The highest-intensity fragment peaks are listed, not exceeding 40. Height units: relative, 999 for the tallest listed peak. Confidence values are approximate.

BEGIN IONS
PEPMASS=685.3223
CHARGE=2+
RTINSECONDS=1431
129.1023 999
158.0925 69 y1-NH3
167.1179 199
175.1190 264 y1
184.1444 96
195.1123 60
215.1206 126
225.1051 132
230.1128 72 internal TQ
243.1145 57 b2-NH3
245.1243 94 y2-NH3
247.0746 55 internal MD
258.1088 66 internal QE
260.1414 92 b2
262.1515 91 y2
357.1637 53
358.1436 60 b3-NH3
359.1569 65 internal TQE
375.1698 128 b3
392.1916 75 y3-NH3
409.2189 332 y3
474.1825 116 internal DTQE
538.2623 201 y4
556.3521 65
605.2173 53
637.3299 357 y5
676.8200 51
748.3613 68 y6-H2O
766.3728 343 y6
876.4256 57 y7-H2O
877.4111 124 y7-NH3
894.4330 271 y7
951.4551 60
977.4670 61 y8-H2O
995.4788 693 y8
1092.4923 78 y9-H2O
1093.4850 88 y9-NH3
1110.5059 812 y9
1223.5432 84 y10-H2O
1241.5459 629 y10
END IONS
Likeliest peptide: KMDTQEVEFSR 0.99
Molecular formula: C57H92N16O21S
Monoisotopic mass: 1368.6344 Da
Precursor mass error: -3.2 ppm
Bond coverage: 10 of 10

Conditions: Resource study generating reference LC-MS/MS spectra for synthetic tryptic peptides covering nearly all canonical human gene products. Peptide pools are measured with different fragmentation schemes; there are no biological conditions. Experimental condition: run type: standard. The fragments were produced by HCD. The peptides are synthetic standards.